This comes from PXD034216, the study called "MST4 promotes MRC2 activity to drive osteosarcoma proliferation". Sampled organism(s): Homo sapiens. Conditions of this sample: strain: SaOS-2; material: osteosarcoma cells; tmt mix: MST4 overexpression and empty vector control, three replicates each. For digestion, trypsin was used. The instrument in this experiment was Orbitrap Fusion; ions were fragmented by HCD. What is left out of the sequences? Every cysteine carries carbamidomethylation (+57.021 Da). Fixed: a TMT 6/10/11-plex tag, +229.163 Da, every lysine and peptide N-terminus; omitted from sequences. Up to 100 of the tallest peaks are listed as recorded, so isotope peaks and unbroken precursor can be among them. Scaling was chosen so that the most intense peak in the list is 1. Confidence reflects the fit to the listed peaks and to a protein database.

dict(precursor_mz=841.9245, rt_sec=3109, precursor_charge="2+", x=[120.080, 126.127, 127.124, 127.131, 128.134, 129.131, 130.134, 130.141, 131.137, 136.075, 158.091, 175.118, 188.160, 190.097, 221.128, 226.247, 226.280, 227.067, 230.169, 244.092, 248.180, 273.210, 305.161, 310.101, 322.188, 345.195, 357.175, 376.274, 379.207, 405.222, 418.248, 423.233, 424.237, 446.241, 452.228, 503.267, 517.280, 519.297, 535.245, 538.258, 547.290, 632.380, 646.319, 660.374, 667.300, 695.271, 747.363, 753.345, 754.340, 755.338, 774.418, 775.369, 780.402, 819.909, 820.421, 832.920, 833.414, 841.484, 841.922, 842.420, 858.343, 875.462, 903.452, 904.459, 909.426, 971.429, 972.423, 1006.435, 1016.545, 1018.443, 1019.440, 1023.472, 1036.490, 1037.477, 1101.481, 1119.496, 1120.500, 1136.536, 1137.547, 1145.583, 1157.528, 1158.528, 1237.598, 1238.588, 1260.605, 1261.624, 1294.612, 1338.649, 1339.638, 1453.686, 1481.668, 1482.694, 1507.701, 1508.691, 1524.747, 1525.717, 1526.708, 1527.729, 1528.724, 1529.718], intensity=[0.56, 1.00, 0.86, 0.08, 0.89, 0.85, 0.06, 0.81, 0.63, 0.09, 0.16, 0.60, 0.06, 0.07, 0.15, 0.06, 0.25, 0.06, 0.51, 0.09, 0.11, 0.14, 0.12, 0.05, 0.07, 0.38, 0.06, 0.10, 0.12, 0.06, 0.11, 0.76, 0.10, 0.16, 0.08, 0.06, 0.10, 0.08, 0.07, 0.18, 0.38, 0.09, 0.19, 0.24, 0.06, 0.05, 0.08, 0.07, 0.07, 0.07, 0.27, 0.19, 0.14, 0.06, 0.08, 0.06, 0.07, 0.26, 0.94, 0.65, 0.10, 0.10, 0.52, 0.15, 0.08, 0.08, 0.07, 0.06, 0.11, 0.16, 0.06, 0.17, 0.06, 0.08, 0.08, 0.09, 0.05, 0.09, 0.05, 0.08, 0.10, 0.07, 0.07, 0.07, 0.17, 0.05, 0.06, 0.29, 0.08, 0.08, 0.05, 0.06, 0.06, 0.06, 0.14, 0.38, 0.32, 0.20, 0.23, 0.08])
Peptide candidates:
* DTTINEIEDTFR 99%
Chemical formula: C69[13C]4H116N17[15N]O27
Precursor mass error: -1.0 ppm
Explained intensity: 71%
Observed mass: 1681.834 Da
Stretches of unproven order: none
Annotated peaks: reporter ion at 126.127; parent++ at 841.922; reporter ion at 128.134; reporter ion at 127.124; reporter ion at 129.131; reporter ion at 130.141; y3+ at 423.233; parent++ isotope at 842.420; reporter ion at 131.137; y1+ at 175.118; F immonium at 120.080; b6+ at 903.452; tag ion at 230.169; b1+ at 345.195; b3+ at 547.290; y11+ at 1338.649; b5+ at 774.418; b4+ at 660.374; y4+ at 538.258; b9+ at 1260.605; y8+ at 1023.472; y1-NH3+ at 158.091; b2+ at 446.241; b6+ isotope at 904.459; y2-NH3+ at 305.161; b7+ at 1016.545; a2+ at 418.248; y3+ isotope at 424.237; a6+ at 875.462; y9+ at 1136.536; a4+ at 632.380; internal-NE at 244.092; a3+ at 519.297; reporter ion at 127.131; b8+ at 1145.583; y7+ at 909.426; y10+ at 1237.598; parent-NH3++ at 833.414; y2+ at 322.188; parent-H2O++ at 832.920; y3-H2O+ at 405.222; internal-INE at 357.175; y5+ at 667.300; reporter ion at 130.134; y8-NH3+ at 1006.435; y9+ isotope at 1137.547